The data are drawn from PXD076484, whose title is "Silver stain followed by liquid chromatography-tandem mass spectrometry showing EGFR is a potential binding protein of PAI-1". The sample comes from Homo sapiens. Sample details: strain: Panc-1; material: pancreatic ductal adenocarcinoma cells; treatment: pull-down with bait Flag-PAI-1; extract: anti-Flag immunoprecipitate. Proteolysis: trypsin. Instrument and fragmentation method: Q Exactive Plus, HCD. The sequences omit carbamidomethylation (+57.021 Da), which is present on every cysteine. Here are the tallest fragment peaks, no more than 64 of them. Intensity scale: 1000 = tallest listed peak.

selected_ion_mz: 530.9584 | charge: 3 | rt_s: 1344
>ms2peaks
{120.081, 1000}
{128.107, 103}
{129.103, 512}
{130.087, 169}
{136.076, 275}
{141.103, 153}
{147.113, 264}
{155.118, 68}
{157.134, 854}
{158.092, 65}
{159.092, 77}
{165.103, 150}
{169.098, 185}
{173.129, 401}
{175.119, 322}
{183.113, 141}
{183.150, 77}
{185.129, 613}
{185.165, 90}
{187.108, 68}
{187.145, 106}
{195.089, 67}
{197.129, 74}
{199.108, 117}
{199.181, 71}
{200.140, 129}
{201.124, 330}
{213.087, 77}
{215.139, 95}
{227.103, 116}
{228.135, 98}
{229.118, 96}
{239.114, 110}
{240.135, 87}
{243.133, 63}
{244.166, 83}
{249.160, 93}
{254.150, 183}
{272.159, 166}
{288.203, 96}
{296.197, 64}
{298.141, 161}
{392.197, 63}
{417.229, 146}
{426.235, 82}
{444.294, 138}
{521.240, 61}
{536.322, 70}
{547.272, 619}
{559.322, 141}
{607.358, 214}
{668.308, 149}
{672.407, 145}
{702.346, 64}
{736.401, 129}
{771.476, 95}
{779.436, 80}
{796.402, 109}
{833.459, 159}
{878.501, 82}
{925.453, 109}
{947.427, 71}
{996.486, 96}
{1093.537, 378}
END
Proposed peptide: LALSIPAEKFENMK
Match confidence: almost certain
Mods: none
Elemental formula: C72H119N17O21S
Bond coverage: 9 of 13
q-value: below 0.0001
Protein: Uveal autoantigen with coiled-coil domains and ankyrin repeats (UACA, Q9BZF9)
Measured neutral mass: 1589.853 Da
Order not shown by the fragments: L1-A2, L3-I5, N12-M13
Peak annotations: 147.113 y1, 392.197 y3, 521.240 y4, 668.308 y5, 796.402 y6, 925.453 y7, 996.486 y8, 1093.537 y9, 547.272 y9²⁺, 185.129 b2, 129.103 y1-H2O, 130.087 y1-NH3, 157.134 a2, 254.150 int ALS-H2O, 272.159 int ALS, 298.141 int PAE, 426.235 int PAEK, 702.346 int PAEKFE, 120.081 imm(F)